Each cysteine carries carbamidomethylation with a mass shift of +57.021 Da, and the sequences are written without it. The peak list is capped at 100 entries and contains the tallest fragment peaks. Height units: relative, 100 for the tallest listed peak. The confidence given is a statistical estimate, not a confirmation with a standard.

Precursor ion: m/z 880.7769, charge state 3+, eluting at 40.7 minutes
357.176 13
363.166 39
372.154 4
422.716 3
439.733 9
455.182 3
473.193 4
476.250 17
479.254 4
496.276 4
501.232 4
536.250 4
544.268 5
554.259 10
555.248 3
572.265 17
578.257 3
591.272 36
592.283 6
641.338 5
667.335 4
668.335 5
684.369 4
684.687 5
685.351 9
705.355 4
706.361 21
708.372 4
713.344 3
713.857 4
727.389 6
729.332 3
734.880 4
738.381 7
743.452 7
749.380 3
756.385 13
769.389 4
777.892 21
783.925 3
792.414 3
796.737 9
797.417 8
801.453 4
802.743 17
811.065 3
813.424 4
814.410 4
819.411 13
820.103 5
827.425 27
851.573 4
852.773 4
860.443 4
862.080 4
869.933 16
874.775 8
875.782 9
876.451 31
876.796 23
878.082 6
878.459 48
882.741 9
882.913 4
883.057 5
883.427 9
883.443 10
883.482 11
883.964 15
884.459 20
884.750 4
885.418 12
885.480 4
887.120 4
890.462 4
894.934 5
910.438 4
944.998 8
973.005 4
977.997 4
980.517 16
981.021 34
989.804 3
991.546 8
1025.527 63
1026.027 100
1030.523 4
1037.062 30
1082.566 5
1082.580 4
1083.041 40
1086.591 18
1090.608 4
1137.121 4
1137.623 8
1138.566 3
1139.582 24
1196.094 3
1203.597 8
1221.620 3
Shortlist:
1. SFQLDPTITPEPGKDVYTYLAER (90%)
Modifications: none; Cleavages seen: 8 of 22; Observed mass: 2639.309 Da
Assignments:
y12++ 706.361
y14++ +PE 819.411
y15++ +T 869.933
y18++ +PTI 1025.527
y19++ +D 1083.041
y20++ +L 1139.582
y21+++ +Q 802.743
b3 +SFQ 363.166
b4 +L 476.250
b5 +D 591.272
b14++ 756.385
parent-H2O+++ 874.775
internal QLD 357.176
y18++ iso1 1026.027

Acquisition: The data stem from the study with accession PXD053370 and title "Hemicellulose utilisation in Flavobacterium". This sample is of Flavobacterium sp. F52 origin. Sample conditions: strain: DSM2064 (UW101); material: whole cells; medium: minimal A medium with glucose. The protease here was trypsin. The peptides were measured on Orbitrap Fusion.